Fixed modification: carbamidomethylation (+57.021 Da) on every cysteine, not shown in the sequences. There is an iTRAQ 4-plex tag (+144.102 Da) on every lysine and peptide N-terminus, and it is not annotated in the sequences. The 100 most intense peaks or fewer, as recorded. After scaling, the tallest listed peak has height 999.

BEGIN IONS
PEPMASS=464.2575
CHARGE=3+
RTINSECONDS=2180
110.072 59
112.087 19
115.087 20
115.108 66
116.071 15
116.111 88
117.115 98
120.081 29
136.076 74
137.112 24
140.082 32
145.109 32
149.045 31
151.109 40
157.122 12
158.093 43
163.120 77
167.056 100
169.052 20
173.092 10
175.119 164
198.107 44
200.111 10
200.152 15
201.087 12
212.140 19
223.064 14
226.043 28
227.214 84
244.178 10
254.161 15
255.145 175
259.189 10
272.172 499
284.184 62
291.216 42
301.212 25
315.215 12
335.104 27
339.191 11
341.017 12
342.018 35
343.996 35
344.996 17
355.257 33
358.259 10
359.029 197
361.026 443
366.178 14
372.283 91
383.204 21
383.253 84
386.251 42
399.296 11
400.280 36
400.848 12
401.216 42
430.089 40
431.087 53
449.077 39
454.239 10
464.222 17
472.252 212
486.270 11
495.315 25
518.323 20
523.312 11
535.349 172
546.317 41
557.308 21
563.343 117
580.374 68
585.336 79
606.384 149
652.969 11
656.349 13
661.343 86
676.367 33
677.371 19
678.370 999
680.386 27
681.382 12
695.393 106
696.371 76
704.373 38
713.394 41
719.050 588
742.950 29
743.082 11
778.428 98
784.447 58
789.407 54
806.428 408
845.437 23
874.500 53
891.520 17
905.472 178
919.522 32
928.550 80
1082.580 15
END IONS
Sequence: RVYDQLAEPR (firm, 99%)
Mods: only the fixed ones
Chemical formula: C58[13C]3H99N18[15N]O18
Monoisotopic mass: 1389.7486 Da
Bond coverage: 9 of 9
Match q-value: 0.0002
Protein match: NADH-quinone oxidoreductase subunit B (nuoB, Q5F616)
Protein's organism: Neisseria gonorrhoeae
Precursor neutral mass: 1389.751 Da
Peak annotations:
y1 175.119
y2 272.172
y3 401.216
y4 472.252
y5 585.336
y6 713.394
b1 301.212
b1^2 151.109
b2 400.280
b3 563.343
b4 678.370
b5 806.428
y1-NH3 158.093
y2-H2O 254.161
y2-NH3 255.145
y3-H2O 383.204
y4-H2O 454.239
y6-NH3 696.371
b2-NH3 383.253
b3-NH3 546.317
b4-NH3 661.343
b5-NH3 789.407
a2 372.283
a3 535.349
int. AE-CO 173.092
int. AE 201.087
imm(R-NH3) 112.087
imm(Y) 136.076
cleaved tag 145.109
reporter ion 115.108
reporter ion 116.111
reporter ion 117.115

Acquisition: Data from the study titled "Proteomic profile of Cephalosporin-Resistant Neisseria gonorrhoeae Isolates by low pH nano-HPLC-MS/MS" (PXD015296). Origin (species): Neisseria gonorrhoeae. Conditions of this sample: material: cells; medium: GC agar; time: 20 h growth; extract: whole-cell lysate, tryptic peptides; itraq channels: reference strain ATCC 49226 (114) and three cephalosporin-resistant clinical isolates (115, 116, 117). The digesting enzyme was trypsin. For these measurements the instrument was Q Exactive.